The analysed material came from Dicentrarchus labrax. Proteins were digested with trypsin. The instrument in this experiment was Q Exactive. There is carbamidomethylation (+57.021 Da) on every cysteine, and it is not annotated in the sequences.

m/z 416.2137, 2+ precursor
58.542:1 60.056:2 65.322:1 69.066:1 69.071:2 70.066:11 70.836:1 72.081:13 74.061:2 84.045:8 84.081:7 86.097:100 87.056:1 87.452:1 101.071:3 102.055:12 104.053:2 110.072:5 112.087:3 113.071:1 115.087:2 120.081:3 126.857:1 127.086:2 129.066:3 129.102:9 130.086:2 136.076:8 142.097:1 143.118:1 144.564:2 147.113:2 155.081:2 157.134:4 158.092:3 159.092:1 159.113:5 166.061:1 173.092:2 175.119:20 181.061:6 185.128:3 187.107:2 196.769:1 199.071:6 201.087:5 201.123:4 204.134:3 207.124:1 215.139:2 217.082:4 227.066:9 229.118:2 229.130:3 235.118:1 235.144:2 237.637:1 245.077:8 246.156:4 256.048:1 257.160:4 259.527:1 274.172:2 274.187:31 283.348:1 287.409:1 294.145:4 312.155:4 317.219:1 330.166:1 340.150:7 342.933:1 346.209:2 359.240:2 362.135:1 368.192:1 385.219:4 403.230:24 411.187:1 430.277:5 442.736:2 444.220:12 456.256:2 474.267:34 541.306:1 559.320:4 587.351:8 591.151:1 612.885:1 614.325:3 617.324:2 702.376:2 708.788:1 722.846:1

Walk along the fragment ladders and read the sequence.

Precursor m/z = 416.2137, charge = 2+, neutral mass = 830.413 Da.

y series, C-terminal residue first, counted from water plus a proton (19.018):
y1 175.119: +156.101 = R
y2 274.187: +99.068 = V
y3 403.230: +129.043 = E
y4 474.267: +71.037 = A
y5 587.351: +113.084 = L/I
y6 702.376: +115.025 = D
What is left from the last y ion to MH+: 129.04 = E

The assignment is EDLAEVR, and calculation gives its mass as 830.413 Da. The mass differences alone cannot distinguish L from I.

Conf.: 99%
Marked peaks: 72.081 = Imm-V, 84.045 = Imm-E-H2O, 86.097 = Imm-L/I, 102.055 = a1, 112.087 = Imm-R-NH3, 157.134 = internal-LA-CO, 158.092 = y1-NH3, 173.092 = internal-AE-CO, 175.119 = y1, 185.128 = internal-LA, 201.087 = internal-AE, 201.123 = internal-DL-CO, 217.082 = a2, 227.066 = b2-H2O, 229.118 = internal-DL, 237.637 = y4 2+, 245.077 = b2, 257.160 = y2-NH3, 274.187 = y2, 330.166 = a3, 340.150 = b3-H2O, 385.219 = y3-H2O, 403.230 = y3, 411.187 = b4-H2O, 456.256 = y4-H2O, 474.267 = y4, 587.351 = y5, 702.376 = y6